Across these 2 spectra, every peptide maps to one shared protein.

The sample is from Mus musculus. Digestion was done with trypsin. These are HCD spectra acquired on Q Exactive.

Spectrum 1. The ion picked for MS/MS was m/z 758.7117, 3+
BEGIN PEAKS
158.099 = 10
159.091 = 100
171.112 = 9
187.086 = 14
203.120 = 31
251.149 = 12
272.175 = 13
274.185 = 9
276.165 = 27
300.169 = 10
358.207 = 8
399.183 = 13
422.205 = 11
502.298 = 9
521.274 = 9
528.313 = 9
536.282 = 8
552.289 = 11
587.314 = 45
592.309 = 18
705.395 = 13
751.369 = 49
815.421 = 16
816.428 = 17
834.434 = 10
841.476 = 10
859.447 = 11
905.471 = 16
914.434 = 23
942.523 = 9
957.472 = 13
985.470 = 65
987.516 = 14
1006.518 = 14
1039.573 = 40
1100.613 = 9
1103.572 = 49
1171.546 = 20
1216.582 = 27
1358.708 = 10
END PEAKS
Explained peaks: [(159.09, "immonium W"), (985.47, "b9"), (751.37, "b7"), (1103.57, "y11"), (1039.57, "y11-CH4SO"), (914.43, "b8"), (1171.55, "b10"), (592.31, "y6"), (816.43, "y8-H2O"), (905.47, "y9"), (1006.52, "y10"), (399.18, "internal PTAE"), (957.47, "a9"), (705.40, "y7"), (251.15, "b2"), (552.29, "y11^2"), (422.21, "y4"), (841.48, "y9-CH4SO"), (834.43, "y8"), (171.11, "internal LG"), (942.52, "y10-CH4SO"), (521.27, "y5"), (528.31, "y6-CH4SO"), (358.21, "y4-CH4SO"), (536.28, "b5")]
Best hit: HLLGDTNYAWPTAEIAVM[+15.9949]GAK
ID confidence: secure

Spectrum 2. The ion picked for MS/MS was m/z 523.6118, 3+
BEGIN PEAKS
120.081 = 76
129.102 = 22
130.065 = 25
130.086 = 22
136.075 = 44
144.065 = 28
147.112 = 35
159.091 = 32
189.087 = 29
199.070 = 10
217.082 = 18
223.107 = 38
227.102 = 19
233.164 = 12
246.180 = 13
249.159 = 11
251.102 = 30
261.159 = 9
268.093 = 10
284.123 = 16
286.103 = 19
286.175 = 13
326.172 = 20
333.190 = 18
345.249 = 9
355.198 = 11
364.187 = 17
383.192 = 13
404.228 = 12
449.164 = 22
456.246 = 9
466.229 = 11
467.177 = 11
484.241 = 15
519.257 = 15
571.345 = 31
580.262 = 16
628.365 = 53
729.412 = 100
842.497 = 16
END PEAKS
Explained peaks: [(729.41, "y7"), (120.08, "immonium F"), (628.37, "y6"), (136.08, "immonium Y"), (223.11, "internal SY-CO"), (147.11, "y1"), (571.35, "y5"), (251.10, "internal SY"), (189.09, "a2"), (129.10, "y1-H2O"), (130.09, "y1-NH3"), (449.16, "b4-H2O"), (326.17, "internal PEV"), (227.10, "internal PE"), (286.10, "b3-H2O"), (217.08, "b2"), (364.19, "internal SYL"), (842.50, "y8"), (580.26, "b5"), (284.12, "internal GPE"), (383.19, "internal GPEV"), (246.18, "y2"), (286.18, "y5^2"), (233.16, "internal LF-CO"), (467.18, "b4"), (199.07, "b2-H2O"), (345.25, "y3"), (261.16, "internal LF")]
Best hit: DTSYLFITGPEVVK
ID confidence: secure

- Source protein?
  Propionyl-CoA carboxylase beta chain, mitochondrial (Pccb, Q99MN9).

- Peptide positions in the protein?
  DTSYLFITGPEVVK (221-234), HLLGDTNYAWPTAEIAVMGAK (448-468).

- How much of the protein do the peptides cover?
  35 of the 541 residues, or 6%.